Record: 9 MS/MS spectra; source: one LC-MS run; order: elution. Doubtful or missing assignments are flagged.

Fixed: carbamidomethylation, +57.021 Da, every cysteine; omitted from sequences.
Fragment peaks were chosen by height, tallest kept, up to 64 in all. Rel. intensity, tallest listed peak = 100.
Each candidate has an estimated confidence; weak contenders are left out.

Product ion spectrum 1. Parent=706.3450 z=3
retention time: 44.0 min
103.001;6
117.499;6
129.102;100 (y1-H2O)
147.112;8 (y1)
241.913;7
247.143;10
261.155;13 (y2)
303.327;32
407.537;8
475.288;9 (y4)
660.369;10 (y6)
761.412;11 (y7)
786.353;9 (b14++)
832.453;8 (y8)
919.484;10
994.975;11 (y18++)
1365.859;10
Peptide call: KYSDYKNNSNAATNATLNK
Certainty: 90%
Mods: none; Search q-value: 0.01

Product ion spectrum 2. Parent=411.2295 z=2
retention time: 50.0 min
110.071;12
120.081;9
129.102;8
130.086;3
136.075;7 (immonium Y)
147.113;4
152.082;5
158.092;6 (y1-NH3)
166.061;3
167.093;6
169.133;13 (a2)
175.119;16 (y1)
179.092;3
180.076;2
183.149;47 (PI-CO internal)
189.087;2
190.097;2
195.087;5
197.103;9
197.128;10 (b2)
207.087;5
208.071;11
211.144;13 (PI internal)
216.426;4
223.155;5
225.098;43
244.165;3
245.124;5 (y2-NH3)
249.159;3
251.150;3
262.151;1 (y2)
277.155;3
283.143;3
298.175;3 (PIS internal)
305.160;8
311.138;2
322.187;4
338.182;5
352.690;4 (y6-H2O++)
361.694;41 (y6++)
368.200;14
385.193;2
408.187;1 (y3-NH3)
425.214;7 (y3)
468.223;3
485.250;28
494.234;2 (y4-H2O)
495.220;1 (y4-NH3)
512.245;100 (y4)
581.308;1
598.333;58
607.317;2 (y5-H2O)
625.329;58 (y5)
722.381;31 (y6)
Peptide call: VPISYSR
Certainty: 95%
Mods: none; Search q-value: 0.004

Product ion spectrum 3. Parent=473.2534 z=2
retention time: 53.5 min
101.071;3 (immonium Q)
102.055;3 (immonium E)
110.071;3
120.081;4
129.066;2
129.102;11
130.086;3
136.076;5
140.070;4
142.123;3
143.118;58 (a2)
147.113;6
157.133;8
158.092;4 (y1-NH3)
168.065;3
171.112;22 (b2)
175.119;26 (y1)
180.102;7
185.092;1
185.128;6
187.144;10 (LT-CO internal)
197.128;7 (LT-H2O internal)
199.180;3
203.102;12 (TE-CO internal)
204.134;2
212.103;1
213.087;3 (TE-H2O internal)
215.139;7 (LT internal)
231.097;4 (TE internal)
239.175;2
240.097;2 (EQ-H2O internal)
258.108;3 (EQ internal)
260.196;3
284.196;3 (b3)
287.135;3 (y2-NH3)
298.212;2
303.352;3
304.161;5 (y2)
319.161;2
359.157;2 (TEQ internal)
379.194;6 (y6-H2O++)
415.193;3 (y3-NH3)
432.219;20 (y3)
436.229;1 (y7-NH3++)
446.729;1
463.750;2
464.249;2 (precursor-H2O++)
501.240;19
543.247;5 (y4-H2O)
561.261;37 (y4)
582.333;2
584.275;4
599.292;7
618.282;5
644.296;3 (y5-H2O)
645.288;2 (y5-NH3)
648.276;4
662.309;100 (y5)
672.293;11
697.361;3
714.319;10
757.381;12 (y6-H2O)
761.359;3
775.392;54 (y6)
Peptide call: GLLTEQER
Certainty: 95%
Mods: none; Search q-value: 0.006

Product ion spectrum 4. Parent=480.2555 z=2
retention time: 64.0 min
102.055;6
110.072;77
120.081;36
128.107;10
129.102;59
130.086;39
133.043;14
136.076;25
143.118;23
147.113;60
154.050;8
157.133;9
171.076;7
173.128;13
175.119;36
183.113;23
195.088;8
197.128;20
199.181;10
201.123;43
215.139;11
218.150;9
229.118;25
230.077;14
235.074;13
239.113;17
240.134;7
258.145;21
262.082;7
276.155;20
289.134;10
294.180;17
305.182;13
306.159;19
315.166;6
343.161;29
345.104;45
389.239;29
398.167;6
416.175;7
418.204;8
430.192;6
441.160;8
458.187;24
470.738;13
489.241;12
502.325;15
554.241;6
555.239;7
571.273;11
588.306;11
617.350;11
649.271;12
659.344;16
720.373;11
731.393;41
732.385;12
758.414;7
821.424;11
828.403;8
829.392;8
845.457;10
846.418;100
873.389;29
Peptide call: unidentified

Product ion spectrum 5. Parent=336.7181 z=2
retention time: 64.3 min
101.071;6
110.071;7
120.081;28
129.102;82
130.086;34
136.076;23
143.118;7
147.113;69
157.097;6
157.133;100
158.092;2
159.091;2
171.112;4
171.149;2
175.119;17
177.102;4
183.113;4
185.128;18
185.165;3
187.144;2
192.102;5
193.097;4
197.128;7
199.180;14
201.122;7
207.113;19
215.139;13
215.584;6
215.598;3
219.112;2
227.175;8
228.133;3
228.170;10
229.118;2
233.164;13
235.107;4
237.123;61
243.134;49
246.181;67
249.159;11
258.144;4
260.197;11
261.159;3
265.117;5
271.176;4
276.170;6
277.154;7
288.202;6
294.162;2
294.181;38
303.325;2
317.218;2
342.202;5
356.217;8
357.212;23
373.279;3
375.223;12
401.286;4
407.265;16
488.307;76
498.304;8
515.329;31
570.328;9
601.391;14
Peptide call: no reliable match

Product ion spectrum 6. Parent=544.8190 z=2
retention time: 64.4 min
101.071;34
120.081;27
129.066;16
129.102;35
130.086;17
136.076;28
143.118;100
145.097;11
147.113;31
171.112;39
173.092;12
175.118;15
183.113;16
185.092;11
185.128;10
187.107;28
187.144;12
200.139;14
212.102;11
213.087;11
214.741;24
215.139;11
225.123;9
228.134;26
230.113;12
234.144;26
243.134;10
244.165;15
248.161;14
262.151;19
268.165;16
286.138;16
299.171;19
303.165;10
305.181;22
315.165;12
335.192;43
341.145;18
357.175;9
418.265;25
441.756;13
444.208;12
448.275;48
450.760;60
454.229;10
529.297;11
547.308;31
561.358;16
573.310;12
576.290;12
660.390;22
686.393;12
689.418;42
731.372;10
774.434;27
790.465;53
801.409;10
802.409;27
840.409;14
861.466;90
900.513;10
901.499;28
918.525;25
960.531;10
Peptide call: none found

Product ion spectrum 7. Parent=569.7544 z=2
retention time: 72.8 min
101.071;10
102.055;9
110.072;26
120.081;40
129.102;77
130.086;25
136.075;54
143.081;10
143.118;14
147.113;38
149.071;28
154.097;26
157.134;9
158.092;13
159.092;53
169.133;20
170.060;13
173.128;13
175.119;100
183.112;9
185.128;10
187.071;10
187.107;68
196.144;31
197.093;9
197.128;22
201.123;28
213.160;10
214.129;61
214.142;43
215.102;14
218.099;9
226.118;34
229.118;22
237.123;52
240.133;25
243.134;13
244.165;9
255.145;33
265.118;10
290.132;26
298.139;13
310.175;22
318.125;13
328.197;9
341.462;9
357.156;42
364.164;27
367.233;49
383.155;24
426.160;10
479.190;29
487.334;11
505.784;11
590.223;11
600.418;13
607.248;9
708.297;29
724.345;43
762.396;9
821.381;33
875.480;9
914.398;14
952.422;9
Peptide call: not identified

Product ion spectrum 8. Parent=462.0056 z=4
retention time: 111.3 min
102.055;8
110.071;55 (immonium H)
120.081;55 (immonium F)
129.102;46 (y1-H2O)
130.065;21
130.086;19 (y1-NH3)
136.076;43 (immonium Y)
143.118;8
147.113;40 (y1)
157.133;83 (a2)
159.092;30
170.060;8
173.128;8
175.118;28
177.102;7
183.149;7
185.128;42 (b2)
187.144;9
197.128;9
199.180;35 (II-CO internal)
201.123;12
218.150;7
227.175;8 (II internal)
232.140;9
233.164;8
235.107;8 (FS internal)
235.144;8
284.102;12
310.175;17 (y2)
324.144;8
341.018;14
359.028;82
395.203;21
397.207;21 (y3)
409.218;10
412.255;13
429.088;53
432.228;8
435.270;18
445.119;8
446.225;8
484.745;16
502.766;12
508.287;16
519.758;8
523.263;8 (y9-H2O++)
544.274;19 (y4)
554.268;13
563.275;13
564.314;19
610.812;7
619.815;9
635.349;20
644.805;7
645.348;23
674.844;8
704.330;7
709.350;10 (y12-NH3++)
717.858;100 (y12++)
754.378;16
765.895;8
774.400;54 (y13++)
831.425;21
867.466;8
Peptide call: IAIITNRPDGLHFSYK
Certainty: 45%
Close rivals: IAIITNRPDGIHFSYK - 45%

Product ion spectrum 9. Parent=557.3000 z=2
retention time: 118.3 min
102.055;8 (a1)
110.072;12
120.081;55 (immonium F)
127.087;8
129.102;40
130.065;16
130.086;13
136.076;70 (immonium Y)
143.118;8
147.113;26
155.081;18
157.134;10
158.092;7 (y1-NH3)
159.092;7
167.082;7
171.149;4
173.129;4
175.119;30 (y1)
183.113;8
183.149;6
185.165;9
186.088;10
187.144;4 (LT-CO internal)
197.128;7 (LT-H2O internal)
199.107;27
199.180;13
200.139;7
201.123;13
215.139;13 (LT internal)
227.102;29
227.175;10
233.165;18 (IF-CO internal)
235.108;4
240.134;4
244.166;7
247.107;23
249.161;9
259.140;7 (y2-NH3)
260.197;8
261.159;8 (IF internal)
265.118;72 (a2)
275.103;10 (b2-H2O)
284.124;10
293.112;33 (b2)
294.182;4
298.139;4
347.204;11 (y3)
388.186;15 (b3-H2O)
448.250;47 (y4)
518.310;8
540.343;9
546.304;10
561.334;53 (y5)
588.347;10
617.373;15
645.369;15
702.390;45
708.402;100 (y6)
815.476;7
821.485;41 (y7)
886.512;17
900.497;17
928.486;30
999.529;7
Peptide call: EYIFLTATR
Certainty: 98%
Mods: none; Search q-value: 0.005

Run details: The sample: organism: microbial mat metagenome (Epsilon- and Gammaproteobacteria); material: filamentous microbial biofilm; setting: shallow-water marine gas vent, about 3 m depth; extract: total protein, Laemmli buffer and urea, in-gel trypsin digest; method: label-free nanoLC-MS/MS, C18, Q Exactive HF, data-dependent acquisition. Digestion of the proteins employed trypsin.